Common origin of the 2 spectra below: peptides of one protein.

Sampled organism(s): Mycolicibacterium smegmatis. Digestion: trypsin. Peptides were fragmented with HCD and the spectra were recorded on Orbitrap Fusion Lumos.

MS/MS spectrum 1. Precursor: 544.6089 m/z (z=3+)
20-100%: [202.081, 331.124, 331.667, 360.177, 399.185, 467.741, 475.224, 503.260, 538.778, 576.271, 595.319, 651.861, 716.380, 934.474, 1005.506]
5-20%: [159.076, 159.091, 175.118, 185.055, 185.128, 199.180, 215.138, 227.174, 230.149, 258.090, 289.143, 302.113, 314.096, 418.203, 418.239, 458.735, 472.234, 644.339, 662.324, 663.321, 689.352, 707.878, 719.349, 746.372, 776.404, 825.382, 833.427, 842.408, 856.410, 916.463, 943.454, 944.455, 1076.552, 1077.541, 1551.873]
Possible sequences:
  TKDWLQNGLTGAGRD (confidence 0.99)
Ion assignments: imm. W at 159.091, b2 at 230.149, y4 at 418.203, b8(2+) at 472.234, y5 at 475.224, y6 at 576.271, b5 at 644.339, b13-17(2+) at 663.321, y7 at 689.352, y8 at 746.372, y9-18 at 842.408, b8 at 943.454, b8 isotope at 944.455
Another precursor seems to contribute: SNEILAATGIDKNMR/3 at m/z 544.95, with y1 at 175.118, b2 at 202.081, b3 at 331.124, y6 at 776.404, y7 at 833.427, y8 at 934.474, y9 at 1005.506, y10 at 1076.552

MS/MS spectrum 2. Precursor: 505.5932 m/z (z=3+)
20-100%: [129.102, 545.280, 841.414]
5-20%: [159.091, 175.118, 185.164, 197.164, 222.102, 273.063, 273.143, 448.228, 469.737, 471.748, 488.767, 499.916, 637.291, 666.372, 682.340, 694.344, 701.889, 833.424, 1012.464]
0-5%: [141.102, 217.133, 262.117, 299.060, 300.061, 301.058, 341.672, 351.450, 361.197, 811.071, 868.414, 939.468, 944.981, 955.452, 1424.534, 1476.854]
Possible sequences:
  KLNFGSWHPSWR (confidence 0.99)
Ion assignments: imm. W at 159.091, y1 at 175.118, int. NF at 262.117, y4(2+) at 273.143, y5(2+) at 341.672, y2 at 361.197, y3 at 448.228, p-17(3+) at 499.916, y4 at 545.280, y10(2+) at 637.291, y5 at 682.340, b7 at 833.424, y6 at 868.414, y7 at 955.452, y8 at 1012.464

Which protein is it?
Glycerophosphoryl diester phosphodiesterase (glpQ1, I7GFR9).

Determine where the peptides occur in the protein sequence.
KLNFGSWHPSWR (90-101), TKDWLQNGLTGAGRD (267-281).

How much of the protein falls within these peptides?
Coverage: 27 of 281 residues, 10%.